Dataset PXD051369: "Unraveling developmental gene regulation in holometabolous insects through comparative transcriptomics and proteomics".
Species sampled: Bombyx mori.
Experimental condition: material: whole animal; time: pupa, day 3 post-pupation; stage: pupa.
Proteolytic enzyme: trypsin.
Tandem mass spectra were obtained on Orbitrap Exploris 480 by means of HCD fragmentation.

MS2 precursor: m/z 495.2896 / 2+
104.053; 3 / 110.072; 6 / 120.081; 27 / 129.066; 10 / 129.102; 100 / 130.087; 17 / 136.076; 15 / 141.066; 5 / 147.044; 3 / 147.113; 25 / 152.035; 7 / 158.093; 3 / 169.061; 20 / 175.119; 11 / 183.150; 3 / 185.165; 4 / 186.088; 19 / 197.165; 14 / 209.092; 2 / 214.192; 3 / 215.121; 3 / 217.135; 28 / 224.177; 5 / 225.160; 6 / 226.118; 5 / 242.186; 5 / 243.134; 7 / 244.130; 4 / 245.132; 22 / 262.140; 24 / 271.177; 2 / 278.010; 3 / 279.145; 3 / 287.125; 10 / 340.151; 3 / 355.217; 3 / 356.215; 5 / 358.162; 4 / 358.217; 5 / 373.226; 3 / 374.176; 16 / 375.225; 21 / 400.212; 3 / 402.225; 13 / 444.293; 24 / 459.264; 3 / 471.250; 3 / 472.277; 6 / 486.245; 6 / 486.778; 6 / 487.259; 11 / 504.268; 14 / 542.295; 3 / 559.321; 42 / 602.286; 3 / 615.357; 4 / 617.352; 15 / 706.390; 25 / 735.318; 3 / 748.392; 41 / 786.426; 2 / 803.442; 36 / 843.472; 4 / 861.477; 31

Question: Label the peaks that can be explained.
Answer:
y1 +K	147.113
y2 +D	262.140
y3 +L	375.225
y4 +E	504.268
y5 +I	617.352
y6 +M	748.392
y7 +L	861.477
b2 +KL	242.186
b3 +M	373.226
b5 +IE	615.357
b7 +LD	843.472
y1-H2O	129.102
y1-NH3	130.087
y2-H2O	244.130
b2-H2O	224.177
b2-NH3	225.160
b3-H2O	355.217
b6-NH3²⁺	356.215
a2	214.192
precursor-NH3²⁺	486.778
internal-ELD-H2O	340.151
internal-ELD	358.162
internal-LMI	358.217
internal-MIE	374.176
internal-LMIE	487.259
immonium M	104.053

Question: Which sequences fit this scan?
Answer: KLMIELDK
Confidence: confident

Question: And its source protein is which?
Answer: Phenoloxidase subunit 1 (Q27451), residues 524 to 531; it is shared, with other genes numbering 3.